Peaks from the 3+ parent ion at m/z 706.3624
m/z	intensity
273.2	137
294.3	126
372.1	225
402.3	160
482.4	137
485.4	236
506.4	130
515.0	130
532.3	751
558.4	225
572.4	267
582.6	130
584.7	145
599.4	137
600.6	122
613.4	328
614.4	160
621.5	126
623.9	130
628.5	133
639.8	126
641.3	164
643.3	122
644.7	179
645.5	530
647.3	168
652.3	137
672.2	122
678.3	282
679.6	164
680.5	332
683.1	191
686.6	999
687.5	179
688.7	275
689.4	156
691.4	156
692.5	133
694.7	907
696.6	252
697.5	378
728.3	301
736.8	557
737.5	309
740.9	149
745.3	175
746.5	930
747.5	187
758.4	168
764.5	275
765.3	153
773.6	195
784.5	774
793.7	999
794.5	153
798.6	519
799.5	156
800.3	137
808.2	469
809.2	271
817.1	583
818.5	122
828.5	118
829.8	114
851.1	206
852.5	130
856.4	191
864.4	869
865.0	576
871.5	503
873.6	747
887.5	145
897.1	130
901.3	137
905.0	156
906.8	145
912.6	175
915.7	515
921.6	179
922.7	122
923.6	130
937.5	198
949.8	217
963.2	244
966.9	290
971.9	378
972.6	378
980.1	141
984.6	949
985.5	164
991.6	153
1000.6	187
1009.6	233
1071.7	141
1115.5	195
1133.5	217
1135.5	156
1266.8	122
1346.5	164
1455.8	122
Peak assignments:
  532.3 y4
  645.5 y5 +I
  746.5 y6 +T
  1133.5 y10
  623.9 y11^2 +I
  680.5 y12^2 +L
  773.6 y14^2 +GE
  817.1 y15^2 +S
  873.6 y16^2 +L
  273.2 b3 +SNA
  372.1 b4 +V
  485.4 b5 +L
  572.4 b6 +S
  758.4 b8 +GE
  871.5 b9 +L
  984.6 b10 +I
  1071.7 b11 +S
  686.6 b14^2 +DNA
  736.8 b15^2 +T
  793.7 b16^2 +I
  851.1 b17^2 +D
  915.7 b18^2 +E
  971.9 b19^2 +I
  784.5 b16-18^2
  747.5 y6 iso1
  985.5 b10 iso1
Candidate sequences:
- SNAVLSGELISDNATIDEIR [99%]
Modifications: none
Theoretical neutral mass: 2116.0648 Da
Precursor mass error: +0.3 ppm
Bonds covered: 14 of 19
Observed mass: 2116.065 Da

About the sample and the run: Species listed for the study: Bathymodiolus thermophilus and Bathymodiolus azoricus. Sample details: material: gill tissue. The proteins had been digested by trypsin. The fragment scans are low resolution (about ±0.5 m/z).